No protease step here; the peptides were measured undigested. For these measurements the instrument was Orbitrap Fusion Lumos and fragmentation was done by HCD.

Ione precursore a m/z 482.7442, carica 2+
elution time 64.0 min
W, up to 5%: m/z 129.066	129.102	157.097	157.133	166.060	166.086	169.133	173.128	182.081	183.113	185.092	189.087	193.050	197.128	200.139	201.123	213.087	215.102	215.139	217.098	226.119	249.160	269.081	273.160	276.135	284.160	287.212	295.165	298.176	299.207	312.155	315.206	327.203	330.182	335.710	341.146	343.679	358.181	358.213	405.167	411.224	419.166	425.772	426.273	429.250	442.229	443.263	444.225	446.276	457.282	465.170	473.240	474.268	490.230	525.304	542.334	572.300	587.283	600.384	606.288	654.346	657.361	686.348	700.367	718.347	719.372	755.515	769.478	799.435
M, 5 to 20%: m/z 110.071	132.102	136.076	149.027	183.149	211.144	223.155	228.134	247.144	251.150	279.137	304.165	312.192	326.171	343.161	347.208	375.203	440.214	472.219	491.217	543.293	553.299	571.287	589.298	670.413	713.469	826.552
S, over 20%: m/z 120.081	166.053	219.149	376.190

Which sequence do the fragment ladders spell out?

The precursor has m/z 482.7442 and charge 2+, which gives a neutral mass of 963.474 Da.

y ladder (C-terminus first), start = water + proton (19.018):
y1 166.053: +147.035 = M(+15.99)
y2 279.137: +113.084 = L/I
y3 376.190: +97.053 = P
y4 491.217: +115.027 = D
y? 718.347: +227.130 = a gap that fits A + R, or L/I + N, or Q + V (order open)
Last y ion to MH+: 246.13 = a gap that fits F + V (order open)

Start at 1.007 (a proton) and follow the b series from the N-terminus:
b2 247.144: +246.137 = a gap that fits F + V (order open)
b3 304.165: +57.021 = G
b4 375.203: +71.038 = A
b5 474.268: +99.065 = V
b6 589.298: +115.030 = D
b7 686.348: +97.050 = P
b8 799.435: +113.087 = L/I
Gap between the last b ion and the whole peptide (MH+, less water): 147.04 = M(+15.99)

Putting the steps together: [246.137]GAVDPLM[+15.9949]. This is not a full sequence. Mass does not tell L from I, so L stands for either.

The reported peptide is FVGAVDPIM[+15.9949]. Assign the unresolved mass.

Gap 246.137 -> FV (246.137)
Its calculated mass is 963.474 Da, and the precursor gives 963.474.

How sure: near certain
Assigned peaks:
120.081 immonium F
129.066 internal-GA
129.102 internal-VG-CO
157.097 internal-VG
166.053 y1
183.149 internal-PI-CO
185.092 internal-DP-CO
211.144 internal-PI
213.087 internal-DP
215.102 internal-VD
215.139 y2-CH4SO
219.149 a2
228.134 internal-VGA
247.144 b2
279.137 y2
304.165 b3
312.155 internal-VDP
312.192 y3-CH4SO
326.171 internal-DPI
327.203 internal-VGAV
343.161 internal-GAVD
347.208 a4
358.181 y3-H2O
375.203 b4
376.190 y3
446.276 a5
474.268 b5
491.217 y4
571.287 b6-H2O
589.298 b6
654.346 y7-CH4SO
686.348 b7
718.347 y7
799.435 b8